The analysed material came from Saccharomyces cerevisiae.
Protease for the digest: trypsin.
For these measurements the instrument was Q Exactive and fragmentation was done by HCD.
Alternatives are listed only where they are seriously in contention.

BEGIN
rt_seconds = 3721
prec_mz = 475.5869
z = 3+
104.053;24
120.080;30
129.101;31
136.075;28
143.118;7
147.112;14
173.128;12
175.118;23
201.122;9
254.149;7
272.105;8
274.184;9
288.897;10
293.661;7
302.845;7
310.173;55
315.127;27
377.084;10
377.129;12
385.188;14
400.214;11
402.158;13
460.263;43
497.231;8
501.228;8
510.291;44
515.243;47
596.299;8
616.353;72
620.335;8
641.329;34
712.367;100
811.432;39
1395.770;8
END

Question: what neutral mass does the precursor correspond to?
Using (m/z − 1.00728) × 3, the mass is 1423.739 Da.

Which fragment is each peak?
104.053 is imm M, 129.101 is y1-H2O, 136.075 is imm Y, 147.112 is y1, 173.128 is a2, 201.122 is b2, 254.149 is b3-H2O, 310.173 is y2, 315.127 is internal AQD, 400.214 is b4, 402.158 is internal SAQD, 497.231 is b5-H2O, 510.291 is y4, 515.243 is b5, 596.299 is b6-H2O, 641.329 is y5, 712.367 is y6, 811.432 is y7

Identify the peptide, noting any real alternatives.
LSAQDVVAMSLYK
Confidence in the match: 99%

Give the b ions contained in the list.
b2, b4 and b5.

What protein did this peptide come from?
Ribosome biogenesis protein TSR1 (TSR1, Q07381), residues 763 to 775.

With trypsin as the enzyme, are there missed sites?
None.